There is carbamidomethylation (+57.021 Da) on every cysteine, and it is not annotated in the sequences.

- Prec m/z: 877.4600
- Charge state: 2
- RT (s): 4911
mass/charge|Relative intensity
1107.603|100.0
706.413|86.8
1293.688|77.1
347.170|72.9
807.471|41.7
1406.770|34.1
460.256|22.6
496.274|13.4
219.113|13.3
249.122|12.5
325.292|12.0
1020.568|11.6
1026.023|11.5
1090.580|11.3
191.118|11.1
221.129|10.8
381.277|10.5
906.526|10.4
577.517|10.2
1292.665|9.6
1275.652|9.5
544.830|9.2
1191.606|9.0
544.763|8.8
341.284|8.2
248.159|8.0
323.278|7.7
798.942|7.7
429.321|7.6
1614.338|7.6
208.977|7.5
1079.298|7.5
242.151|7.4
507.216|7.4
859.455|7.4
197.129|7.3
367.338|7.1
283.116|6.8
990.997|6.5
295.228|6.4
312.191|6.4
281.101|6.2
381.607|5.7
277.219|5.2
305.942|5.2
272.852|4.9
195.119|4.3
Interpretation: AFQLWSNVTPLTFTK at M+1 (90%)
Chemical formula: C84H125N19O22
Calculated mass: 1751.9247 Da
Explained intensity: 72%
Protein match: Interstitial collagenase (MMP1, P03956)
Residues: 137-151
Matched peaks:
248.159 → y2
496.274 → y4
706.413 → y6
807.471 → y7
906.526 → y8
1020.568 → y9
1107.603 → y10
1293.688 → y11
1406.770 → y12
219.113 → b2
347.170 → b3
460.256 → b4
1090.580 → y10-NH3
1275.652 → y11-H2O
191.118 → a2
221.129 → internal TF-CO
242.151 → internal QL
249.122 → internal TF
312.191 → internal TPL

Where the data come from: This one is from Homo sapiens. The sample: material: exosomes (extracellular vesicles) from AML blasts; clinical group: acute myeloid leukemia; method: LC-MS/MS, Q Exactive. Proteins were digested with trypsin. The spectra were recorded with HCD fragmentation.